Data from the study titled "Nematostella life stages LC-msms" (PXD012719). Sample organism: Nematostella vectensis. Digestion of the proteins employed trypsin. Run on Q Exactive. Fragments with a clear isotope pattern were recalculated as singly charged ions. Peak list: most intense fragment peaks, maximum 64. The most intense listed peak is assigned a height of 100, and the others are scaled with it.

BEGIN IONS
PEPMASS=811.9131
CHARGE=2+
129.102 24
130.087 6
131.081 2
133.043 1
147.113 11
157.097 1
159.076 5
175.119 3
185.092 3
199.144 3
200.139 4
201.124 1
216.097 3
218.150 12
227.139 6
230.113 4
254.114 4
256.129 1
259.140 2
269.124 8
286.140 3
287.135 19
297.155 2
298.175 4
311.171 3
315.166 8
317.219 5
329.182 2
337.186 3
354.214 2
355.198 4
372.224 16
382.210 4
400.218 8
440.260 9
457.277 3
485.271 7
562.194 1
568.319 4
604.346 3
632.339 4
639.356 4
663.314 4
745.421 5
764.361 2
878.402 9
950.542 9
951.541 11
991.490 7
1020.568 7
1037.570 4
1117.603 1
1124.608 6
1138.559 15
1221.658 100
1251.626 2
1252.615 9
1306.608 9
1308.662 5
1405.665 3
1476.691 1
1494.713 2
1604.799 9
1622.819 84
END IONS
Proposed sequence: KADGLFLNTC[Carbamidomethyl]ADVAK
Reliability: 99%
Alternative assignments: none close
Modified residues: carbamidomethylation on C10
Formula: C70H115N19O23S
Calculated mass: 1621.8134 Da
Bonds covered: 12 of 14
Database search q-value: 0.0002
Species: Nematostella vectensis
Observed mass: 1621.812 Da
Stretches of unproven order: C10-D12
Marked peaks:
129.102 → y1-H2O
130.087 → y1-NH3
133.043 → imm(C(cam))
147.113 → y1
200.139 → b2
201.124 → y2-NH3
218.150 → y2
286.140 → int DGL
297.155 → b3-H2O
311.171 → int LNT-H2O
315.166 → b3
317.219 → y3
329.182 → int LNT
457.277 → a5
485.271 → b5
604.346 → a6
632.339 → b6
663.314 → y6
745.421 → b7
764.361 → y7
878.402 → y8
991.490 → y9
1138.559 → y10
1251.626 → y11
1306.608 → b12
1308.662 → y12
1405.665 → b13
1494.713 → y14
1622.819 → p